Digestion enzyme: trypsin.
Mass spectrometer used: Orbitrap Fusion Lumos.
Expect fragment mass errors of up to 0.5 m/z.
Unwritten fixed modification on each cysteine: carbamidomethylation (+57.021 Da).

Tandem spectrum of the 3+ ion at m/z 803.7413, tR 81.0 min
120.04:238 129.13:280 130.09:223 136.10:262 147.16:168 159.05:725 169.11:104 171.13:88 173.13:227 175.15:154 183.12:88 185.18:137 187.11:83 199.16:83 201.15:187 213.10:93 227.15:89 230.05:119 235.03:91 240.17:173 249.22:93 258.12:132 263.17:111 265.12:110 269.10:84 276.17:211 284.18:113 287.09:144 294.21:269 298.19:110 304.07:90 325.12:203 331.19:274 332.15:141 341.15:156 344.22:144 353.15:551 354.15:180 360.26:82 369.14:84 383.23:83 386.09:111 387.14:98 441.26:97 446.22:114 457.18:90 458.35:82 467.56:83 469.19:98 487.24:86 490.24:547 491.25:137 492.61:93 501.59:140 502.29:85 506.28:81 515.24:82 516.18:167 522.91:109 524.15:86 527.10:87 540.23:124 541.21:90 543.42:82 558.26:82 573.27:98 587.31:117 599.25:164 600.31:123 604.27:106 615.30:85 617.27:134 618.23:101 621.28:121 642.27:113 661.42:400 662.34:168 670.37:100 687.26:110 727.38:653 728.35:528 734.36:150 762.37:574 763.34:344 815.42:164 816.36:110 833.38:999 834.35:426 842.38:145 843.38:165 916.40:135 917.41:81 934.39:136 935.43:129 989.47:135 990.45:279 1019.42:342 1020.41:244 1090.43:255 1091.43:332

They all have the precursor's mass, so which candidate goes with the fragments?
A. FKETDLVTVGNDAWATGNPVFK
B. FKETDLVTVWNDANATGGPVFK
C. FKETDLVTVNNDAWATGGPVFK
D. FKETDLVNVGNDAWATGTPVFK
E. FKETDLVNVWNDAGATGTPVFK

FKETDLVTVGNDAWATGNPVFK, candidate A. b and y ions matched to peaks: 16 for A, 13 for B, 12 for C, 10 for D and 11 for E.

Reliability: near certain
Explained peaks: 120.04 imm(F), 147.16 y1, 159.05 imm(W), 258.12 b2-H2O, 276.17 b2 or y2-H2O, 294.21 y2, 490.24 y4, 491.25 y4 isotope, 506.28 b4, 604.27 y5, 621.28 b5, 661.42 y6, 662.34 y6 isotope, 734.36 b6, 762.37 y7, 763.34 y7 isotope, 833.38 y8 or b7, 916.40 b8-H2O, 917.41 b8-H2O isotope, 934.39 b8, 1019.42 y9, 1020.41 y9 isotope, 1090.43 y10 or b10